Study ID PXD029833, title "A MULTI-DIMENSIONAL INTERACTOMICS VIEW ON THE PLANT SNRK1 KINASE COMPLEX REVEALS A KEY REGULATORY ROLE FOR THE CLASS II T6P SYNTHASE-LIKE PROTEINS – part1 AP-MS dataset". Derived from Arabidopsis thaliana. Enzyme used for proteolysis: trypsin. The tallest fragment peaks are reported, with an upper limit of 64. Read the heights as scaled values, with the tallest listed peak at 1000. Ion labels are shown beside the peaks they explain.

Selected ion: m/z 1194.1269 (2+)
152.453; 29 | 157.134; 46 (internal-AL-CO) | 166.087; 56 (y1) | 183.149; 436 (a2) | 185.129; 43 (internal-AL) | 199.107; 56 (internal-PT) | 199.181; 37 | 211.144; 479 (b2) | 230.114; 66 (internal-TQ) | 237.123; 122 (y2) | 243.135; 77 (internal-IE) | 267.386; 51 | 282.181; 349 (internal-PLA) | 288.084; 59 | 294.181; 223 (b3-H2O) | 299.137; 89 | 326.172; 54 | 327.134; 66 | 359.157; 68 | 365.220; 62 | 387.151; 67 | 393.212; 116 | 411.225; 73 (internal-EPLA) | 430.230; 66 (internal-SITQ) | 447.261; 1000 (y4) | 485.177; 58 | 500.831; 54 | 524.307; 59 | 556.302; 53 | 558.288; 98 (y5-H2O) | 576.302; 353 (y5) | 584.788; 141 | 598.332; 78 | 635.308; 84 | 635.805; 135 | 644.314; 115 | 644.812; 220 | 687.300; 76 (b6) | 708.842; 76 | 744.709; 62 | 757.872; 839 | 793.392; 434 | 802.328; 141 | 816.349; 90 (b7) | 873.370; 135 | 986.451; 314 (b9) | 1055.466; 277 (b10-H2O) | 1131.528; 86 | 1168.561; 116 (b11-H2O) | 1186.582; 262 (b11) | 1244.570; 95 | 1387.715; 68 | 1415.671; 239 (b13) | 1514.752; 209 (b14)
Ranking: {"IPTEMDEVASITQVALIEPLAF": "99%"}
Formula: C108H175N23O35S; Theoretical neutral mass: 2386.2342 Da; Mass error: +2.1 ppm; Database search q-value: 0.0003